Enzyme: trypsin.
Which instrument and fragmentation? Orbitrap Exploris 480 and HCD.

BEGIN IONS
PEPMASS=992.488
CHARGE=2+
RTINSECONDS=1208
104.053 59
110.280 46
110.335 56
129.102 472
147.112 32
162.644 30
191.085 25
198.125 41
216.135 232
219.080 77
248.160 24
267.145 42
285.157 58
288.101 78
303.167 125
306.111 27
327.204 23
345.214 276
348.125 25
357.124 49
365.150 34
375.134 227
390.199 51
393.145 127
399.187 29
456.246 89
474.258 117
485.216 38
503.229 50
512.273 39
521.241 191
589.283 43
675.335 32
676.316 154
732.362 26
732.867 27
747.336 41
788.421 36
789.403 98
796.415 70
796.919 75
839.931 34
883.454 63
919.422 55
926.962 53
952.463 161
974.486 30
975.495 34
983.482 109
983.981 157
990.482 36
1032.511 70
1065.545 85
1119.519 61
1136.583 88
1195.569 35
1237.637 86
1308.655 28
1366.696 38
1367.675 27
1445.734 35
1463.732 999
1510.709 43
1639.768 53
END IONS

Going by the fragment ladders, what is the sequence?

The 2+ precursor ion, m/z 992.488, has neutral mass 1982.961 Da.

y ions in order from the C-terminus, measured from water plus a proton (19.018):
y1 147.112: +128.094 = K
y2 248.160: +101.048 = T
y3 345.214: +97.054 = P
y4 474.258: +129.044 = E
y5 589.283: +115.025 = D
y6 676.316: +87.033 = S
y7 789.403: +113.087 = L/I
y8 952.463: +163.060 = Y
y9 1065.545: +113.082 = L/I
y10 1136.583: +71.038 = A
y11 1237.637: +101.054 = T
y13 1463.732: +226.095 = possibly E + P
Remaining mass between the last y ion and MH+: 520.24 = an unassigned stretch

Start at 1.007 (a proton) and follow the b series from the N-terminus:
b2 219.080: +218.073 = possibly A + M(+15.99), or M + S
b3 306.111: +87.031 = S
b4 393.145: +87.034 = S
b5 521.241: +128.096 = K
b7 747.336: +226.095 = possibly E + P
b9 919.422: +172.086 = possibly A + T
b10 1032.511: +113.089 = L/I
b11 1195.569: +163.058 = Y
b12 1308.655: +113.086 = L/I
b14 1510.709: +202.054 = possibly D + S
b15 1639.768: +129.059 = E
Spacing between the final b ion and MH+ minus water: 326.19 = an unassigned stretch

So far the sequence reads [gap 218.073]SSK[gap 226.095]TALYLSDEPTK, with masses in place of the unread parts. Mass does not tell L from I, so L stands for either.

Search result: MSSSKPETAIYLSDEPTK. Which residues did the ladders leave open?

218.073: MS, 218.073 by calculation
226.095: PE, 226.095 by calculation
Calculated mass 1982.951 Da; observed 1982.961 Da.

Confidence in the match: 99%
Fragment matches:
| m/z | ion |
|---|---|
| 104.053 | M immonium |
| 129.102 | y1-H2O |
| 147.112 | y1 |
| 191.085 | a2 |
| 198.125 | int(SK-H2O) |
| 216.135 | int(SK) |
| 219.080 | b2 |
| 248.160 | y2 |
| 285.157 | int(SSK-H2O) |
| 288.101 | b3-H2O |
| 303.167 | int(SSK) |
| 306.111 | b3 |
| 327.204 | y3-H2O |
| 345.214 | y3 |
| 365.150 | a4 |
| 375.134 | b4-H2O |
| 390.199 | int(SSSK) |
| 393.145 | b4 |
| 399.187 | int(PETA) |
| 456.246 | y4-H2O |
| 474.258 | y4 |
| 503.229 | b5-H2O |
| 512.273 | int(PETAI) |
| 521.241 | b5 |
| 589.283 | y5 |
| 675.335 | y12-NH3++ |
| 676.316 | y6 |
| 732.362 | y13++ |
| 732.867 | y13++ isotope |
| 747.336 | b7 |
| 789.403 | y7 |
| 796.415 | y14++ |
| 796.919 | y14++ isotope |
| 839.931 | y15++ |
| 883.454 | y16++ |
| 919.422 | b9 |
| 926.962 | y17++ |
| 952.463 | y8 |
| 983.482 | precursor-H2O++ |
| 983.981 | precursor-NH3++ |
| 1032.511 | b10 |
| 1065.545 | y9 |
| 1136.583 | y10 |
| 1195.569 | b11 |
| 1237.637 | y11 |
| 1308.655 | b12 |
| 1445.734 | y13-H2O |
| 1463.732 | y13 |
| 1510.709 | b14 |
| 1639.768 | b15 |